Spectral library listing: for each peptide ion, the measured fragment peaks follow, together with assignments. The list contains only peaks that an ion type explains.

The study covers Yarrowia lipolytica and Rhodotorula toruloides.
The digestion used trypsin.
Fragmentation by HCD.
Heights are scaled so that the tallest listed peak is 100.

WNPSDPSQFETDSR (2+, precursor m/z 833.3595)
120.080	3	immonium F
157.096	4	internal PS-CO
159.091	22	immonium W
175.118	3	y1
185.091	5	internal PS
262.150	24	y2
277.118	2	internal FE
282.108	9	internal PSD-H2O
284.102	35	b2-NH3
300.118	23	internal PSD
301.128	19	b2
381.152	2	b3-NH3
414.160	2	internal NPSD
460.220	2	y4-H2O
478.226	6	y4
533.743	7	y9++
591.255	3	y10++
607.268	6	y5
674.294	4	y12-H2O++
683.299	79	y12++
740.330	6	y13++
754.338	12	y6
824.845	4	parent-NH3++
882.397	5	y7
969.424	5	y8
1048.464	2	y9-H2O
1066.478	100	y9
1181.507	14	y10
1268.539	15	y11
1347.570	3	y12-H2O
1365.591	58	y12
Probability correct: 99%

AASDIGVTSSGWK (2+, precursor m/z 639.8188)
115.086	17	a2
129.102	10	y1-H2O
143.081	21	b2
143.118	19	internal IG-CO
147.113	8	y1
171.113	12	internal IG
230.114	9	b3
327.130	11	b4-H2O
345.141	21	b4
665.329	36	y6
764.406	14	y7
821.419	100	y8
934.494	22	y9
1136.573	24	y11
Probability correct: 99%

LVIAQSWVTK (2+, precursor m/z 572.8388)
130.085	1	y1-NH3
147.112	3	y1
157.132	5	internal IA-CO
185.127	6	internal IA
185.164	67	a2
213.158	48	b2
248.159	6	y2
274.117	1	internal SW
284.196	1	internal VIA
313.186	3	internal IAQ
326.242	8	b3
347.228	4	y3
365.697	1	y6-H2O++
373.186	1	internal SWV
374.702	2	y6++
397.280	2	b4
458.246	1	y8-NH3++
466.762	9	y8++
516.295	1	y9++
533.307	4	y4
620.339	14	y5
730.388	2	y6-H2O
731.372	5	y6-NH3
748.397	26	y6
801.426	1	y7-H2O
802.410	2	y7-NH3
819.434	61	y7
914.504	2	y8-H2O
915.493	2	y8-NH3
932.518	100	y8
1031.586	7	y9
Probability correct: 99%

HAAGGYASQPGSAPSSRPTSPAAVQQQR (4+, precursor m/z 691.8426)
110.070	1	immonium H
136.075	2	immonium Y
155.080	1	internal PG
175.118	1	y1
198.086	1	internal SQ-H2O
209.102	2	b2
216.097	4	internal SQ
224.102	2	internal PGS-H2O
242.112	3	internal PGS
295.139	4	internal SQP-H2O
313.150	3	internal SQP
314.645	6	b7++
349.155	6	b8-H2O++
358.161	3	b8++
394.182	4	b5
413.185	2	b9-H2O++
449.247	2	y8++
529.250	2	a6
537.284	2	y15+++
557.246	17	b6
559.296	2	y4
600.289	2	a7
628.283	16	b7
641.333	24	y19+++
658.364	2	y5
697.305	6	b8-H2O
715.315	4	b8
729.403	1	y6
756.900	2	y14++
796.918	1	y15-NH3++
805.423	62	y15++
815.380	2	a9
825.361	6	b9-H2O
840.942	10	y16++
843.372	19	b9
884.458	11	y17++
897.490	1	y8
912.969	18	y18++
952.489	7	y19-H2O++
961.495	100	y19++
1017.011	2	y20-NH3++
1025.516	1	y20++
1182.616	2	y11
Probability correct: 99%